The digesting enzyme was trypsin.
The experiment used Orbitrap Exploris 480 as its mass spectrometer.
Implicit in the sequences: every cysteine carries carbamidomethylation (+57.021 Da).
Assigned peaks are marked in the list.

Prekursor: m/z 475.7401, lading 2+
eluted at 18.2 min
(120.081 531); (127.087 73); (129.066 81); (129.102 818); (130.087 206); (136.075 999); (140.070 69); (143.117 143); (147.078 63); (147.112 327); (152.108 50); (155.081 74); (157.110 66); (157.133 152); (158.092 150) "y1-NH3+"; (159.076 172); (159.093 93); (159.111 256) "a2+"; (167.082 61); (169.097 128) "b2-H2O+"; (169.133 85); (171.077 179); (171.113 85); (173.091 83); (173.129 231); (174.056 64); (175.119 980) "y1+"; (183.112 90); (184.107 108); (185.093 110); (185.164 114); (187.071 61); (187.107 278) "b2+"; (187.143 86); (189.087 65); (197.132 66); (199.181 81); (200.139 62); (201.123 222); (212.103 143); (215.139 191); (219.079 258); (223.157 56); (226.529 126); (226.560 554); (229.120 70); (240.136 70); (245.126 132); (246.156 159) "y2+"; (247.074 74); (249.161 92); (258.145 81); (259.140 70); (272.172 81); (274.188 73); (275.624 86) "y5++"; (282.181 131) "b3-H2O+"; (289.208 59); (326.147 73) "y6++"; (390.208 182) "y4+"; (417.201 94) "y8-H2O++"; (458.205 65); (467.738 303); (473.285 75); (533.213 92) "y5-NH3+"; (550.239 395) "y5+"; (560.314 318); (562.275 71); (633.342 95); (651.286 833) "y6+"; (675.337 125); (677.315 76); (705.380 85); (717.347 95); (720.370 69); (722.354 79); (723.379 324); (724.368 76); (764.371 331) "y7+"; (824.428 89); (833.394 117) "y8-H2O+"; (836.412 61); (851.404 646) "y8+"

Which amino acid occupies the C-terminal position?
R, arginine.

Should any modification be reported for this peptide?
None to report.

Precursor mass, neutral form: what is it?
949.466 Da, which is the difference m/z − 1.00728 multiplied by 2.

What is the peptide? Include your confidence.
- VSLTCGSAR - 99%